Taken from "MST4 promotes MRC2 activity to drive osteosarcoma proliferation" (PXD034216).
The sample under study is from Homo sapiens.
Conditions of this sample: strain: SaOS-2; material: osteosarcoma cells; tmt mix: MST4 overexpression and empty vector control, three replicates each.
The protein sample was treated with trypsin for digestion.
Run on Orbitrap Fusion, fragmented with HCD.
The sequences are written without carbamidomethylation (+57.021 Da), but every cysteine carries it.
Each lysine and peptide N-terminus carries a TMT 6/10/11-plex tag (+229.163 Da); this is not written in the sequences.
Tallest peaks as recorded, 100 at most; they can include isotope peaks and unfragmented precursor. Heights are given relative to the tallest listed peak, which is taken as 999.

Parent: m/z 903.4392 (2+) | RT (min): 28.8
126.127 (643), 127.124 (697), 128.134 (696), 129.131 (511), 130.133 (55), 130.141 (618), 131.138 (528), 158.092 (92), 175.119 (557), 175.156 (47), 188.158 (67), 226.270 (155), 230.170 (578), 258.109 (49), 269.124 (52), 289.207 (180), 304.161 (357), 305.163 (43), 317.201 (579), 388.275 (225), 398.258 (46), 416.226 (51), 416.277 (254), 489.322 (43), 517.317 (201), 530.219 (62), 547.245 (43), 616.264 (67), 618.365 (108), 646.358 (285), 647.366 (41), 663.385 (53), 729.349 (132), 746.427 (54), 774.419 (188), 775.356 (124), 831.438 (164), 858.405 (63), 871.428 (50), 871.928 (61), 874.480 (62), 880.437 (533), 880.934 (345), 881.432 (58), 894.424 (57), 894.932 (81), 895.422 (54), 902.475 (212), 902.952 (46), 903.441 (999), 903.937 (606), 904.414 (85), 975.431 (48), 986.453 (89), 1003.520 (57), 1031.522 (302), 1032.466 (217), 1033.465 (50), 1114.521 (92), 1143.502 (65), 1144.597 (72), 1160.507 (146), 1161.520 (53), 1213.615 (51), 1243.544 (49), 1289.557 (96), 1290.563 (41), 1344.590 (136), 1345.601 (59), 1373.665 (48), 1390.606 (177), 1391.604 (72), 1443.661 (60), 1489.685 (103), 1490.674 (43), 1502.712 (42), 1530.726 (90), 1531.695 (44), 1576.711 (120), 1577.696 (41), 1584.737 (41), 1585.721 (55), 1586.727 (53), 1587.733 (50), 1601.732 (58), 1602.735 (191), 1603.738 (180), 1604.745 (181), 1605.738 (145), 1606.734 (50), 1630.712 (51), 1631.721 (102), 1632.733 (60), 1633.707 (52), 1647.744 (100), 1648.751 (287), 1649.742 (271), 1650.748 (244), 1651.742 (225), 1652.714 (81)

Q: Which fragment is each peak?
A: 126.127 reporter ion | 127.124 reporter ion | 128.134 reporter ion | 129.131 reporter ion | 130.133 reporter ion | 130.141 reporter ion | 131.138 reporter ion | 158.092 y1-NH3 | 175.119 y1 | 230.170 cleaved tag | 258.109 int. EQ | 289.207 a1 | 304.161 y2 | 305.163 y2 13C | 317.201 b1 | 388.275 a2 | 398.258 b2-H2O | 489.322 a3 | 517.317 b3 | 530.219 y4-NH3 | 547.245 y4 | 618.365 a4 | 646.358 b4 | 647.366 b4 13C | 746.427 a5 | 774.419 b5 | 775.356 y6 | 831.438 b6 | 894.424 p-H2O 2+ | 894.932 p-NH3 2+ | 903.441 p 2+ | 903.937 p 2+ 13C | 975.431 y8 | 1003.520 a8 | 1031.522 b8 | 1032.466 y9 | 1033.465 y9 13C | 1144.597 b9 | 1160.507 y10 | 1161.520 y10 13C | 1289.557 y11 | 1290.563 y11 13C | 1373.665 b11 | 1390.606 y12 | 1391.604 y12 13C | 1489.685 y13 | 1502.712 b12

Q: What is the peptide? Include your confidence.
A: SVTEQGAELS[Formyl]NEER
Confidence: probable, 90%

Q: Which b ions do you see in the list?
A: b1, b3, b4, b5, b6, b8, b9, b11 and b12.

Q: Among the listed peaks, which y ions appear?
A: y1, y2, y4, y6, y8, y9, y10, y11, y12 and y13.

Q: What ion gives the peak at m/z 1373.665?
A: The peak at m/z 1373.665 belongs to b11, i.e. the first 11 residues (SVTEQGAELSN), charge 1+.

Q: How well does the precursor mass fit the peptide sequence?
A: We calculate m/z 903.4394, so the error is -0.2 ppm.